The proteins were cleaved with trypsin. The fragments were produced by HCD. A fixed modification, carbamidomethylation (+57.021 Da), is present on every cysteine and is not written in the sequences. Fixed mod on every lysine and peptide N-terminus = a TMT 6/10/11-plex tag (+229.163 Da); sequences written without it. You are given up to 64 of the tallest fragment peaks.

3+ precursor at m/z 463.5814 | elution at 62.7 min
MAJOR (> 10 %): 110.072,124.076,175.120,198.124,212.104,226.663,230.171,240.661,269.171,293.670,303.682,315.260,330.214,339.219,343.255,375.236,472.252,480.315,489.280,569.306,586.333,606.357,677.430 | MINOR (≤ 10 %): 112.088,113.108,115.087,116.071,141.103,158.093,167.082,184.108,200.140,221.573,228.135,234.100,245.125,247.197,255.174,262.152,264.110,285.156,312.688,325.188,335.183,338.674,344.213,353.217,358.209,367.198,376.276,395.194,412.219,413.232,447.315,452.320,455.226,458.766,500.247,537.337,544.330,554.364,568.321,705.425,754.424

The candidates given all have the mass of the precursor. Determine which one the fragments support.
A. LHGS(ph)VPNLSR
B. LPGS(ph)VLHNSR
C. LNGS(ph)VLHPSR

Choice A (LHGS(ph)VPNLSR). Number of matched b and y ions: 11 for A, 3 for B and 3 for C.

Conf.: 0.99
Fragment assignments: [(110.072, "imm(H)"), (112.088, "imm(R-NH3)"), (158.093, "y1-NH3"), (175.120, "y1"), (184.108, "int PN-CO"), (200.140, "int NL-CO"), (212.104, "int PN"), (228.135, "int NL"), (230.171, "cleaved tag"), (240.661, "b2 2+"), (245.125, "y2-NH3"), (262.152, "y2"), (269.171, "b3 2+"), (285.156, "y5-NH3 2+"), (293.670, "y5 2+"), (303.682, "b4-H3PO4 2+"), (315.260, "a1"), (325.188, "int PNL"), (343.255, "b1"), (353.217, "b5-H3PO4 2+"), (358.209, "y3-NH3"), (375.236, "y3"), (412.219, "int PNLS"), (452.320, "a2"), (458.766, "b7-H3PO4 2+"), (472.252, "y4-NH3"), (480.315, "b2"), (489.280, "y4"), (537.337, "b3"), (568.321, "y5-H2O"), (569.306, "y5-NH3"), (586.333, "y5"), (606.357, "b4-H3PO4"), (705.425, "b5-H3PO4"), (754.424, "y7-H3PO4")]